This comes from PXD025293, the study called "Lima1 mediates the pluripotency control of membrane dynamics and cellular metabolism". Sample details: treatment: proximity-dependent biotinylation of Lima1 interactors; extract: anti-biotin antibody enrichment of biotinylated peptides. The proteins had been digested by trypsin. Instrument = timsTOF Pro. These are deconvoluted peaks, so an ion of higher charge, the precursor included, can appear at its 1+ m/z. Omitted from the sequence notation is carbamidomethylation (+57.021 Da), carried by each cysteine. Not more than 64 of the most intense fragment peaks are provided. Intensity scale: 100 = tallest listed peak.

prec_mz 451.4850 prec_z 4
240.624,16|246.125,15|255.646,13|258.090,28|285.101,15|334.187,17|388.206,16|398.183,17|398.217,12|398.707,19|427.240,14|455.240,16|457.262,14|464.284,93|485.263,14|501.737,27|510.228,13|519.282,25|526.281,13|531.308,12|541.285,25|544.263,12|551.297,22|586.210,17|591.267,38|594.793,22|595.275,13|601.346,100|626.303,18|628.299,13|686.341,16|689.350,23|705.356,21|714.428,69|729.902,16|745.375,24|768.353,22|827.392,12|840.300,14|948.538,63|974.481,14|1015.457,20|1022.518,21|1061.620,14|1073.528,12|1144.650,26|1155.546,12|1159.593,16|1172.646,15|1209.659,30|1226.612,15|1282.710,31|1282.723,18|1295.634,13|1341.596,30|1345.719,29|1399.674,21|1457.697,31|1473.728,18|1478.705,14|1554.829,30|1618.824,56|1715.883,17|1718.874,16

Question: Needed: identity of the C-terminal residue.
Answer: That is lysine (K).

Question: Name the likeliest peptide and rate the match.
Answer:
1. SPCLHM[Oxidation]LPHLHFGLK (confidence 0.99)

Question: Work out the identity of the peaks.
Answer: HLH internal at 388.206, LHM[Oxidation] internal at 398.183, LHF internal at 398.217, LHFG internal at 455.240, y4 at 464.284, PHLH internal at 485.263, y9^2 at 531.308, b5 at 595.275, y5 at 601.346, PHLHFG internal at 689.350, y6 at 714.428, y12^2 at 729.902, PCLHM[Oxidation]L internal at 768.353, y8 at 948.538, y9 at 1061.620, y11 at 1345.719, y13-CH4SO at 1554.829, y13 at 1618.824, y14 at 1715.883

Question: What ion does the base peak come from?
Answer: m/z 601.346 is assigned as y5, that is, the last 5 residues (HFGLK), charge 1+.

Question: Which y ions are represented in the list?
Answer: y4, y5, y6, y8, y9, y11, y12, y13 and y14.

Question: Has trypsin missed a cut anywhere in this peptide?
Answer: No, none.

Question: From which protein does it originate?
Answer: Lysine--tRNA ligase (Kars1, Q99MN1), residues 205 to 219.